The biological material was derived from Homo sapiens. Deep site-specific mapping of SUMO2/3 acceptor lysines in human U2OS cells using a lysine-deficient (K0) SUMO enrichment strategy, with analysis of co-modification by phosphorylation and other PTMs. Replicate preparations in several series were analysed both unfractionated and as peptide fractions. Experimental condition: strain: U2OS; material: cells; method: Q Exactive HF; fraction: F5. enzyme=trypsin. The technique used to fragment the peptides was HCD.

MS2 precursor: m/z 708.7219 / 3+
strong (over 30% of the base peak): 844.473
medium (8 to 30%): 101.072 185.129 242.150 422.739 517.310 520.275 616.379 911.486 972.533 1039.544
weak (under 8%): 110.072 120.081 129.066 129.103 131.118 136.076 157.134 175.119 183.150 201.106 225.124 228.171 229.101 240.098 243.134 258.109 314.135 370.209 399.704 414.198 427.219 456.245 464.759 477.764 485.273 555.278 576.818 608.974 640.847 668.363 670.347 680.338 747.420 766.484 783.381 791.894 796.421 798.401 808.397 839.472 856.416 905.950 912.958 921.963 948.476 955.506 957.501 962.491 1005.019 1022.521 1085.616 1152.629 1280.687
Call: VKQEPTDIQLQPMVTQLR
Chance of being right: 0.99
PTMs: none
Formula: C92H158N26O29S
Calculated mass: 2123.1409 Da
Share of listed intensity explained: 72%
Protein match: Zinc finger and SCAN domain-containing protein 31 (ZSCAN31, Q96LW9)
Protein positions: 148-165
Organism: Homo sapiens
Order not fixed by the main ion series: V1-K2, Q3-E4, P5-D7, T15-L17
Marked peaks:
y1 175.119
y4 517.310
y5 616.379
y6 747.420
y7 844.473
y7^2+ 422.739
y8 972.533
y9 1085.616
b2 228.171
b4 485.273
b7 798.401
b7^2+ 399.704
b8 911.486
b8^2+ 456.245
b9 1039.544
b9^2+ 520.275
b10 1152.629
b10^2+ 576.818
b11 1280.687
b11^2+ 640.847
y8-NH3 955.506
y8-H2O^2+ 477.764
b9-NH3 1022.521
int PM-CO 201.106
int PM 229.101
int QE-H2O 240.098
int IQ 242.150
int QE 258.109
int PTD 314.135
int QLQ 370.209
int PTDI 427.219
int PTDIQ 555.278
int PTDIQL 668.363
immonium Q 101.072